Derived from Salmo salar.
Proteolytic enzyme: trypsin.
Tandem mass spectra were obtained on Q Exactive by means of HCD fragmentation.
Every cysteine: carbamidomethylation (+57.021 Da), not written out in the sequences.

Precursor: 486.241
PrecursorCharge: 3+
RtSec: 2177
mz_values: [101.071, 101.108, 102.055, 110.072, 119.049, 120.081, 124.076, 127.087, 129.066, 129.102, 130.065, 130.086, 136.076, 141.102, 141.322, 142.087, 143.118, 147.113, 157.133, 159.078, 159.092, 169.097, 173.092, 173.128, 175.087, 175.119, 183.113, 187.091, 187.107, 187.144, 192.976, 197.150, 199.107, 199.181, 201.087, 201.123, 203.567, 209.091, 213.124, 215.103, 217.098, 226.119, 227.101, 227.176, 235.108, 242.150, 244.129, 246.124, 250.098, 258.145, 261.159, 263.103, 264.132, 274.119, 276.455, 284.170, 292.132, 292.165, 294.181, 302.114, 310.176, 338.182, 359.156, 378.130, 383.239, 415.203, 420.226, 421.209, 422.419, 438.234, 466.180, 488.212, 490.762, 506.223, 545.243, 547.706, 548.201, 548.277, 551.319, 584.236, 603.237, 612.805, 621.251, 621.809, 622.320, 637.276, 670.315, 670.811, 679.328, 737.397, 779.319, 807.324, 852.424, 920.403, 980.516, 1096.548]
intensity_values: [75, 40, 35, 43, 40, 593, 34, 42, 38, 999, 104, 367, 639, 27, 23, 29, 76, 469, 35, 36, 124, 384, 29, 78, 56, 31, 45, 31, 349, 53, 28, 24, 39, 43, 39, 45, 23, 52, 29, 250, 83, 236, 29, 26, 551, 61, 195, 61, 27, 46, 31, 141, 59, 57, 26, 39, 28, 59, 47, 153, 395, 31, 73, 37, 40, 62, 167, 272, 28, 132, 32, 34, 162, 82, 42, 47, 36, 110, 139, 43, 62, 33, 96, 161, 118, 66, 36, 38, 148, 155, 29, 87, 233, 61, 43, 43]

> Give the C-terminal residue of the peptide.
Lysine (K)

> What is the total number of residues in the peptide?
The peptide is 11 residues long.

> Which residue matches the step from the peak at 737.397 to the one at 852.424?
The residue mass of aspartate (D) is 115.027, which matches the gap of 115.027.

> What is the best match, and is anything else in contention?
VDFN[Deamidated]KDWIQYK
How sure: 99%

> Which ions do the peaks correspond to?
147.113: y1 +K
310.176: y2 +Y
438.234: y3 +Q
551.319: y4 +I
737.397: y5 +W
852.424: y6 +D
980.516: y7 +K
490.762: y7++
548.277: y8++ +N[Deamidated]
621.809: y9++ +F
679.328: y10++ +D
215.103: b2 +VD
129.102: y1-H2O
130.086: y1-NH3
292.165: y2-H2O
420.226: y3-H2O
421.209: y3-NH3
612.805: y9-H2O++
670.315: y10-H2O++
670.811: y10-NH3++
187.107: a2
235.108: internal DF-CO
242.150: internal IQ
244.129: internal N[Deamidated]K
263.103: internal DF
274.119: internal DW-CO
302.114: internal DW
359.156: internal N[Deamidated]KD
378.130: internal DFN[Deamidated]
506.223: internal DFN[Deamidated]K
101.071: immonium Q
101.108: immonium K
120.081: immonium F
136.076: immonium Y
159.092: immonium W

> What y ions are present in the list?
y1, y2, y3, y4, y5, y6, y7, y8, y9 and y10.

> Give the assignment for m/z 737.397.
Peak at m/z 737.397, assigned y5: the last 5 residues (WIQYK), charge 1+.

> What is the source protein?
Fibrinogen gamma chain (fgg, A0A1S3RF10), residues 221 to 231.